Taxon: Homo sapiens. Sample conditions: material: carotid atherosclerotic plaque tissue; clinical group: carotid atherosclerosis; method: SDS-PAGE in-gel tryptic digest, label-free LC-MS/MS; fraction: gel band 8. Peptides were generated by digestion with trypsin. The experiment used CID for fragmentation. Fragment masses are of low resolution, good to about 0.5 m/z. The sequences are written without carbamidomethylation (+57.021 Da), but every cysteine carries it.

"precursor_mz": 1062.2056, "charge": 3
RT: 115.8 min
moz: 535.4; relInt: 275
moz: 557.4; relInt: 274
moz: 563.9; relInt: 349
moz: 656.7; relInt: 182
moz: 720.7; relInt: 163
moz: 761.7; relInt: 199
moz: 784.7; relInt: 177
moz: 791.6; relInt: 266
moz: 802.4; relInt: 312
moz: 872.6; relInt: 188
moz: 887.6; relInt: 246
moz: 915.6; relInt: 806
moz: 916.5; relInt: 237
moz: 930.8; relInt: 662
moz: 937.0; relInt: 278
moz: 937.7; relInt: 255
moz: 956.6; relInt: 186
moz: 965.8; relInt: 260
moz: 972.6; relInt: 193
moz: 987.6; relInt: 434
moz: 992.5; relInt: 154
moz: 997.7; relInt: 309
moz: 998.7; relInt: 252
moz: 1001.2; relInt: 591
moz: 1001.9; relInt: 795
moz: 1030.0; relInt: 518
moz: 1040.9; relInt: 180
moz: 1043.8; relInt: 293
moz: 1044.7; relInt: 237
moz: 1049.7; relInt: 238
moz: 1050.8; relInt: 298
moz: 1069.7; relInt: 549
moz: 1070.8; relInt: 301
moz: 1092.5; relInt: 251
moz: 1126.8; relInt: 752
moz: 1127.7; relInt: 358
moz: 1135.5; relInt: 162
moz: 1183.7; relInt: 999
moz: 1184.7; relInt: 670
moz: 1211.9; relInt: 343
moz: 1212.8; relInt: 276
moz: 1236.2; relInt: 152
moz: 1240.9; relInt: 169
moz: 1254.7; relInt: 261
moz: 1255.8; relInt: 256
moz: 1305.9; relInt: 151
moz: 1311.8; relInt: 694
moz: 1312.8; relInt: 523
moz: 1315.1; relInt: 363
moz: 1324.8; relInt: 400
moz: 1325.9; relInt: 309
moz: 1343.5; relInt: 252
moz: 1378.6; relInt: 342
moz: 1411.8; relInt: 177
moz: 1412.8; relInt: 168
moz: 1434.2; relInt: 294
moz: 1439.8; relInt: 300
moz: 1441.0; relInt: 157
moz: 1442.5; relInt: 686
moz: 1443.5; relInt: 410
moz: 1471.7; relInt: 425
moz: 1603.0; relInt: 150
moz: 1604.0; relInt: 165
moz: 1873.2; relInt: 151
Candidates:
1. KELEQVCNPIISGLYQ[Deamidated]GAGGPGPGGFGAQGPK (confidence 60%)
2. KELEQVCNPIISGLYQGAGGPGPGGFGAQGPK with an M+1 precursor (confidence 10%)
A deamidated peptide is hard to tell from a heavier isotope of the unmodified one.
Observed mass: 3183.595 Da
Peak assignments for the first candidate:
535.4,y12++
557.4,y6
563.9,y13++
656.7,y16++
791.6,b14++
802.4,y18++
887.6,b7 or y20++
915.6,y10
916.5,y10 M+1
937.7,b16++
972.6,y11
987.6,y22++
1001.9,b18++
1030.0,b19++
1049.7,b20-H2O++
1069.7,y12
1070.8,y12 M+1
1092.5,y24++
1126.8,y13
1127.7,y13 M+1
1135.5,b22++
1183.7,y14
1184.7,y14 M+1
1211.9,b10
1254.7,y15
1255.8,y15 M+1
1305.9,b26-H2O++
1311.8,y16
1312.8,y16 M+1
1315.1,b26++
1324.8,b11
1325.9,b11 M+1
1343.5,y28++ or b27++
1378.6,b28++
1411.8,b12
1412.8,b12 M+1
1471.7,b30++
1604.0,y18